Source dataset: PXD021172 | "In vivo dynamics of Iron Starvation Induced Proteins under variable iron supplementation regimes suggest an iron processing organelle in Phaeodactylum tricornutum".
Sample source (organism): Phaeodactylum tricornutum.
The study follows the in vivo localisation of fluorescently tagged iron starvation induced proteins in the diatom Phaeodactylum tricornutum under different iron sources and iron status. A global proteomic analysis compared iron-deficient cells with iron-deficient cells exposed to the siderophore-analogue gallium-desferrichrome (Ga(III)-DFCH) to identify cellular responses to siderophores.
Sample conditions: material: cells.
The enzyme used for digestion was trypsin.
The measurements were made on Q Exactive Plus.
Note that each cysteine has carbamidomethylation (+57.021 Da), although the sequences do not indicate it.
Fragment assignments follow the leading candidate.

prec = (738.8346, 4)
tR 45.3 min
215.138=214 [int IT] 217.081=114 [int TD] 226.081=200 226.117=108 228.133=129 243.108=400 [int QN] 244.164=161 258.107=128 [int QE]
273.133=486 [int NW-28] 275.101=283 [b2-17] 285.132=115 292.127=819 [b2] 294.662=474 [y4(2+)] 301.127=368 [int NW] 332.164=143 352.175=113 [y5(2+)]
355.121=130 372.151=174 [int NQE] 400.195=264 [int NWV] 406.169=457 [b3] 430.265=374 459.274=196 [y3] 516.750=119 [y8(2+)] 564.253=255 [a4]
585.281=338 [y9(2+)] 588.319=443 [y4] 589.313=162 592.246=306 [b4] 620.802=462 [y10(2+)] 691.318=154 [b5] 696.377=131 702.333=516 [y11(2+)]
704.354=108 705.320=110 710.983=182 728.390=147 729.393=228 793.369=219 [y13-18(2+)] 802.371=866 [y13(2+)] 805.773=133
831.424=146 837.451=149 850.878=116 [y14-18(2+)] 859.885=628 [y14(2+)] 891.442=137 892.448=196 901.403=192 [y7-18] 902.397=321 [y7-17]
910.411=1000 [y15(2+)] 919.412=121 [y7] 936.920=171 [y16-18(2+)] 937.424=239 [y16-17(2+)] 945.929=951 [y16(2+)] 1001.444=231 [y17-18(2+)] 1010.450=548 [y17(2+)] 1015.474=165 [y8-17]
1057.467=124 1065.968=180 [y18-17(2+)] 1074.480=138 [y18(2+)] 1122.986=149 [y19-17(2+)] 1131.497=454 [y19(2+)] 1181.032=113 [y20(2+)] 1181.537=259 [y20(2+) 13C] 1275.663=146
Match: YQNWVNQEATDEAYAHITDDERQR - very high, 99%
PTMs: none
Chemical formula: C125H182N38O46
Protein's organism: Phaeodactylum tricornutum
Order taken from the database: Y1-Q2, E12-A13, T18-D19, R22-R24